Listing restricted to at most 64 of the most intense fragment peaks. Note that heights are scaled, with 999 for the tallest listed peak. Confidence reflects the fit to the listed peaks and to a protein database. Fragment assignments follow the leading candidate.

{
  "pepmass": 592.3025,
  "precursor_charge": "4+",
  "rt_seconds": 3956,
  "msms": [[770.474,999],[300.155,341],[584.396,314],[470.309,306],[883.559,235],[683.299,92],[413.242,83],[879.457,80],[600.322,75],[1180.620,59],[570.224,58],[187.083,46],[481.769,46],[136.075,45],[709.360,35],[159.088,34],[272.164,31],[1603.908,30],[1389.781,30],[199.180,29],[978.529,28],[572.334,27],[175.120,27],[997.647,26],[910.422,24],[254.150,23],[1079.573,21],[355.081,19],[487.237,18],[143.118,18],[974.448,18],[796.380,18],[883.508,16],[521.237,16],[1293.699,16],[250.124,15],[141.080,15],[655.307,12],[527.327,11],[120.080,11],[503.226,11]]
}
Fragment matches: 709.36 = y6, 879.46 = y8, 978.53 = y9, 1079.57 = y10, 1180.62 = y11, 1293.70 = y12, 570.22 = b5, 683.30 = b6, 796.38 = b7, 910.42 = b8, 655.31 = a6, 120.08 = immonium F, 136.08 = immonium Y
Likeliest peptide: THDTDILNYLTTVGLFDDGKK, 90%
Mods: none
Elemental formula: C105H164N26O36
Bonds covered: 10 of 20
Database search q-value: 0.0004
Peptide ends: one end was not made by the enzyme

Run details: The peptides result from digestion with trypsin.